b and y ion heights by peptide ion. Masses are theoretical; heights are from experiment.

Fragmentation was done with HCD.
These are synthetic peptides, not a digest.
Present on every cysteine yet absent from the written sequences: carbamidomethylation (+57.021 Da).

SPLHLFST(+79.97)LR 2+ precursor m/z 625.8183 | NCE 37
175.119 = 77 = y1
185.092 = 80 = b2
288.203 = 100 = y2
298.176 = 16 = b3
348.197 = 23 = b6²⁺
435.235 = 84 = b4
477.234 = 16 = y7²⁺
548.319 = 48 = b5
695.388 = 21 = b6
703.317 = 11 = y5
816.402 = 22 = y6
953.460 = 11 = y7

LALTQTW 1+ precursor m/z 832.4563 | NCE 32
185.128 = 94 = b2
205.097 = 83 = y1
298.213 = 69 = b3
306.145 = 100 = y2
399.260 = 45 = b4
434.203 = 19 = y3
527.319 = 28 = b5
628.366 = 15 = b6

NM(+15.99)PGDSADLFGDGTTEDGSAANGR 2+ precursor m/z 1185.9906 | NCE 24
175.119 = 1 = y1
232.140 = 4 = y2
262.086 = 21 = b2
346.183 = 5 = y3
417.220 = 5 = y4
488.258 = 3 = y5
531.187 = 7 = b5
575.290 = 1 = y6
618.219 = 1 = b6
632.311 = 13 = y7
689.256 = 3 = b7
747.338 = 8 = y8
804.283 = 4 = b8
876.381 = 4 = y9
917.367 = 5 = b9
977.428 = 7 = y10
978.414 = 1 = y20²⁺
1055.451 = 100 = y22²⁺
1064.435 = 7 = b10
1078.476 = 3 = y11
1128.969 = 4 = y23²⁺
1135.497 = 14 = y12
1236.484 = 5 = b12
1250.524 = 4 = y13
1307.546 = 22 = y14
1454.614 = 12 = y15
1567.698 = 5 = y16
1682.725 = 5 = y17
1739.670 = 3 = b17
1753.762 = 3 = y18
1840.794 = 4 = y19

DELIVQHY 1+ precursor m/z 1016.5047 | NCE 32
245.077 = 52 = b2
319.140 = 76 = y2
358.161 = 100 = b3
447.199 = 9 = y3
471.245 = 45 = b4
546.267 = 16 = y4
570.313 = 13 = b5
659.351 = 5 = y5
698.372 = 3 = b6
772.435 = 3 = y6
835.431 = 4 = b7
901.478 = 1 = y7

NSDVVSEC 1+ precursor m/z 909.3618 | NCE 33
179.048 = 38 = y1
202.082 = 73 = b2
308.091 = 6 = y2
317.109 = 100 = b3
395.123 = 20 = y3
416.178 = 80 = b4
494.192 = 11 = y4
515.246 = 12 = b5
602.278 = 6 = b6

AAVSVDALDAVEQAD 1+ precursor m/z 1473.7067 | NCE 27
329.182 = 4 = b4
333.140 = 6 = y3
462.183 = 5 = y4
543.277 = 13 = b6
561.251 = 2 = y5
614.314 = 28 = b7
632.289 = 5 = y6
747.316 = 6 = y7
842.425 = 63 = b9
860.400 = 8 = y8
913.463 = 100 = b10
931.437 = 6 = y9
1012.531 = 66 = b11
1046.464 = 5 = y10
1141.573 = 28 = b12
1232.564 = 3 = y12
1269.632 = 21 = b13
1340.669 = 39 = b14

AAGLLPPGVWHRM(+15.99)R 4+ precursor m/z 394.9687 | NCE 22
143.081 = 6 = b2
200.103 = 5 = b3
313.187 = 16 = b4
352.184 = 3 = y8³⁺
384.535 = 43 = y9³⁺
401.200 = 2 = y5²⁺
422.229 = 2 = y10³⁺
426.271 = 16 = b5
450.735 = 1 = y6²⁺
479.245 = 17 = y7²⁺
523.324 = 2 = b6
527.772 = 100 = y8²⁺
576.298 = 57 = y9²⁺
632.840 = 10 = y10²⁺

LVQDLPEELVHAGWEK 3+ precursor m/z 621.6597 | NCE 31
147.113 = 8 = y1
213.160 = 21 = b2
276.155 = 4 = y2
341.218 = 4 = b3
364.180 = 4 = y6²⁺
413.714 = 1 = y7²⁺
456.245 = 7 = b4
462.235 = 3 = y3
470.256 = 2 = y8²⁺
519.256 = 8 = y4
534.777 = 5 = y9²⁺
569.329 = 2 = b5
590.293 = 14 = y5
599.299 = 6 = y10²⁺
647.825 = 100 = y11²⁺
704.367 = 21 = y12²⁺
727.352 = 24 = y6
761.880 = 11 = y13²⁺
825.910 = 10 = y14²⁺
826.421 = 22 = y7
875.444 = 3 = y15²⁺
924.467 = 2 = b8
939.505 = 8 = y8
1068.547 = 9 = y9
1197.590 = 6 = y10
1294.643 = 34 = y11
1407.727 = 2 = y12

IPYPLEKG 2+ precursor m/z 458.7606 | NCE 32
204.134 = 14 = y2
211.144 = 19 = b2
272.160 = 7 = y5²⁺
333.177 = 13 = y3
353.692 = 2 = y6²⁺
374.207 = 5 = b3
402.219 = 20 = y7²⁺
446.261 = 6 = y4
471.260 = 4 = b4
543.314 = 100 = y5
706.377 = 23 = y6
803.430 = 18 = y7

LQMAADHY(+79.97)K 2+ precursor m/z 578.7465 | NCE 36
147.113 = 13 = y1
242.150 = 100 = b2
357.136 = 3 = y5²⁺
373.190 = 4 = b3
390.142 = 75 = y2
392.655 = 11 = y6²⁺
458.175 = 4 = y7²⁺
527.201 = 80 = y3
642.228 = 26 = y4
713.265 = 37 = y5
784.303 = 65 = y6
915.343 = 91 = y7

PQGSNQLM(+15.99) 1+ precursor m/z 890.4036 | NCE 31
226.119 = 64 = b2
279.137 = 30 = y2
283.140 = 29 = b3
370.172 = 32 = b4
484.215 = 67 = b5
612.274 = 100 = b6
725.358 = 71 = b7

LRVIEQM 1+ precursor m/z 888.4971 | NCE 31
150.058 = 7 = y1
270.192 = 26 = b2
278.117 = 21 = y2
369.261 = 14 = b3
407.159 = 6 = y3
482.345 = 13 = b4
611.388 = 100 = b5
619.312 = 6 = y5
739.446 = 46 = b6

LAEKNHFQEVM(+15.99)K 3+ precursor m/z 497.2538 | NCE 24
147.113 = 5 = y1
185.128 = 26 = b2
294.148 = 4 = y2
314.171 = 2 = b3
347.188 = 11 = b6²⁺
393.217 = 6 = y3
399.197 = 15 = y6²⁺
420.722 = 13 = b7²⁺
467.726 = 1 = y7²⁺
484.751 = 5 = b8²⁺
522.259 = 8 = y4
524.748 = 9 = y8²⁺
549.272 = 10 = b9²⁺
588.795 = 14 = y9²⁺
598.807 = 9 = b10²⁺
650.318 = 17 = y5
653.316 = 100 = y10²⁺
672.324 = 9 = b11²⁺
688.835 = 92 = y11²⁺
693.368 = 15 = b6
797.386 = 9 = y6
1048.488 = 1 = y8